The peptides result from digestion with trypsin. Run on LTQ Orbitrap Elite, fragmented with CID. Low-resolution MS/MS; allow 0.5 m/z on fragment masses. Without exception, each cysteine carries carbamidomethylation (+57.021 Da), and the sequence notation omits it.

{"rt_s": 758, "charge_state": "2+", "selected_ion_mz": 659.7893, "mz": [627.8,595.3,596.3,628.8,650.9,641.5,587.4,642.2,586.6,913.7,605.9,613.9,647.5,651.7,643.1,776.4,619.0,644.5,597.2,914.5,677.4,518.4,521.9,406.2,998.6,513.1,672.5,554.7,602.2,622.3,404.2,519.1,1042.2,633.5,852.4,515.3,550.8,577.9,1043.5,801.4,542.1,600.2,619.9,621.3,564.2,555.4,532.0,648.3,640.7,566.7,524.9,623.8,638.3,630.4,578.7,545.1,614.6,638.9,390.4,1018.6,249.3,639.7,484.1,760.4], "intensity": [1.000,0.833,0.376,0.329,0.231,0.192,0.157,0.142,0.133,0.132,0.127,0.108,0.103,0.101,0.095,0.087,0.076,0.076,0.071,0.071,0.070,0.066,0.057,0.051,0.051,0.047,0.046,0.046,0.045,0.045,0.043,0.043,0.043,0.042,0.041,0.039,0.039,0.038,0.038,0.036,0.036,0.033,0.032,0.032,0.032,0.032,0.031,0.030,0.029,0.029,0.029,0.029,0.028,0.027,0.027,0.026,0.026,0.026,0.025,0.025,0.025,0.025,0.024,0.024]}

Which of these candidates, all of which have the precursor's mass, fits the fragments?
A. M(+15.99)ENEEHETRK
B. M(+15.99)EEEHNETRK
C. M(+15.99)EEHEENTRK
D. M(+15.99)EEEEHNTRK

It's C: M(+15.99)EEHEENTRK. Looking at matched b and y ions, we get 4 for A, 8 for B, 11 for C and 8 for D.

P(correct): 99%
Assignments:
mz,ion
518.4,y4
647.5,y5
776.4,y6
913.7,y7
586.6,y9^2
406.2,b3
672.5,b5
801.4,b6
630.4,y5-NH3
249.3,a2
515.3,a4
650.9,prec-H2O^2
648.3,y5 M+1
914.5,y7 M+1